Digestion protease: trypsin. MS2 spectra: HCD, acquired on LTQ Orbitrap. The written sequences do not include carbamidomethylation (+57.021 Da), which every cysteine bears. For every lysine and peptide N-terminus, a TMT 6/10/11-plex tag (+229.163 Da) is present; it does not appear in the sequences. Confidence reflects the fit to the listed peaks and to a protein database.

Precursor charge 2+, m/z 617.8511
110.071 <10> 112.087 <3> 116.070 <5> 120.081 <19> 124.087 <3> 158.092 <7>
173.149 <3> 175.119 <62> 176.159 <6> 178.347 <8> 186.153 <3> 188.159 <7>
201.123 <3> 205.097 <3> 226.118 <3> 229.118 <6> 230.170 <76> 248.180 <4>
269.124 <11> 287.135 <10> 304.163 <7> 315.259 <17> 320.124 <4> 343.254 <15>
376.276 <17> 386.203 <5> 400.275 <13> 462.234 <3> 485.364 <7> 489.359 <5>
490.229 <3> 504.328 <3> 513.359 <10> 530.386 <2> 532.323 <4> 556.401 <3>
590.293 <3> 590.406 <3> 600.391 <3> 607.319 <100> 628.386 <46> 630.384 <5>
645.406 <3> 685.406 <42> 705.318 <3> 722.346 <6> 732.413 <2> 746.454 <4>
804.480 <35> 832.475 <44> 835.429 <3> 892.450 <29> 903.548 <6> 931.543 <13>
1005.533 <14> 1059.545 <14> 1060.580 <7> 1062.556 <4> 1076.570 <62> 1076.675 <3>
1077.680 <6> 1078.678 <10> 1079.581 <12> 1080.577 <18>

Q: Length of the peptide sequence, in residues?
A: The peptide is 9 residues long.

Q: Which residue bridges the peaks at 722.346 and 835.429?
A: They sit 113.083 apart, and that matches leucine or isoleucine (L/I) (residue mass 113.084).

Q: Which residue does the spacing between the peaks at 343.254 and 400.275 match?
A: Difference 57.021, in line with glycine (G) (residue mass 57.021).

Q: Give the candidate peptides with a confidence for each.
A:
1. LGLDGFVER (prob. 0.99)

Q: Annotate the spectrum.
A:
R-NH3 immonium 112.087
F immonium 120.081
y1-NH3 158.092
y1 175.119
internal LD-CO 201.123
internal GF 205.097
internal LD 229.118
tag ion 230.170
y2-NH3 287.135
y2 304.163
a1 315.259
internal DGF 320.124
b1 343.254
y3-NH3 386.203
b2 400.275
a3 485.364
b3 513.359
y5-NH3 590.293
a4 600.391
y5 607.319
b4 628.386
b5 685.406
y6-NH3 705.318
y6 722.346
a6 804.480
b6 832.475
y7 835.429
y8 892.450
a7 903.548
b7 931.543
b8 1060.580

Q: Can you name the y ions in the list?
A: y1, y2, y5, y6, y7 and y8.

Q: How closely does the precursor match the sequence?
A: From the calculated m/z, 617.8533, an error of -3.5 ppm follows.